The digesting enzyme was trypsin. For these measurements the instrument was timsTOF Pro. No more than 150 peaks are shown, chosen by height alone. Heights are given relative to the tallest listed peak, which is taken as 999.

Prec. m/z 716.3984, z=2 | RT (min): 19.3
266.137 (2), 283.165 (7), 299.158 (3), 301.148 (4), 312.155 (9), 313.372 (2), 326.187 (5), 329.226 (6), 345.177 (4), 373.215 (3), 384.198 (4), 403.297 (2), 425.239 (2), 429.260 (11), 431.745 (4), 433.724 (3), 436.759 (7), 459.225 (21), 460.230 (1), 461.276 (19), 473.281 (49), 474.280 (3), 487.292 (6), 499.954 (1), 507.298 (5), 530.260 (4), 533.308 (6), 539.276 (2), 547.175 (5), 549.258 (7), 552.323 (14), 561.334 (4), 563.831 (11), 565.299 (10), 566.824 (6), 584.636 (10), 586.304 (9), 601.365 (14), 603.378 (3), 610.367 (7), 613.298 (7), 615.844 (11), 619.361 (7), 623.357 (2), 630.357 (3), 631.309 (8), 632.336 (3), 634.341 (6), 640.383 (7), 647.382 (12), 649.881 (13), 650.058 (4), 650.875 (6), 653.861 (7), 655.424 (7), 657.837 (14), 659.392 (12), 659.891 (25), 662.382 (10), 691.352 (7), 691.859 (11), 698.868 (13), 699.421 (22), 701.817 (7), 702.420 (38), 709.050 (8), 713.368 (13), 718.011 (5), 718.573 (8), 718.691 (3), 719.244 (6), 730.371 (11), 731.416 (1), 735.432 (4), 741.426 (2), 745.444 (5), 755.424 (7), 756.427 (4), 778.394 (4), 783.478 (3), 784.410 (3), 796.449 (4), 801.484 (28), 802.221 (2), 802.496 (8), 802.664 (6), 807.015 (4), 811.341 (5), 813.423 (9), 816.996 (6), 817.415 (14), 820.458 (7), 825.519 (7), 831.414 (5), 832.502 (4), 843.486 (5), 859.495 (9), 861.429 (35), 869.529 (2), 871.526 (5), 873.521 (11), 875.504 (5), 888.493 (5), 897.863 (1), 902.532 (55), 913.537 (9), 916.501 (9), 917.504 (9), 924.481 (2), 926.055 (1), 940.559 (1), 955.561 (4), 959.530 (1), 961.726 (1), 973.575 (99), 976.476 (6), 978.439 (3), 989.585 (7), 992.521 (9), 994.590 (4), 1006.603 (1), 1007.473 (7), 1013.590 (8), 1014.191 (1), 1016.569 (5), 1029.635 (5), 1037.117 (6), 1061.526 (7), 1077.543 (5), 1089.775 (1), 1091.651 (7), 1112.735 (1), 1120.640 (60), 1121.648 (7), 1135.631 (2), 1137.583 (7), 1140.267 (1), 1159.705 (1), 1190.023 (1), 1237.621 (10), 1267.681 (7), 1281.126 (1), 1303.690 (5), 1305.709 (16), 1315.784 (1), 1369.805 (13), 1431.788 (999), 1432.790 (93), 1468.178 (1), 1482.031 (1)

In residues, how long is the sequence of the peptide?
14 residues.

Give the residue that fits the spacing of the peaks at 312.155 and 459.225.
The residue matching the gap of 147.070 is phenylalanine (F), residue mass 147.068.

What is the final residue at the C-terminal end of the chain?
Lysine [K].

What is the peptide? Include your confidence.
* DPVFATVTKPATGK (0.99)

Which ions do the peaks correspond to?
b3: 312.155
b4: 459.225
b4 isotope: 460.230
y5: 473.281
y5 isotope: 474.280
y10++: 487.292
b5: 530.260
y6: 601.365
y12++: 610.367
b6-H2O: 613.298
b6: 631.309
b13-H2O++: 634.341
y13-H2O++: 649.881
y7: 702.420
b7: 730.371
y8-H2O: 783.478
y8: 801.484
b8-H2O: 813.423
b8: 831.414
y9: 902.532
y10-H2O: 955.561
b9: 959.530
y10: 973.575
y11: 1120.640
y11 isotope: 1121.648
b13-H2O: 1267.681
parent: 1431.788
parent isotope: 1432.790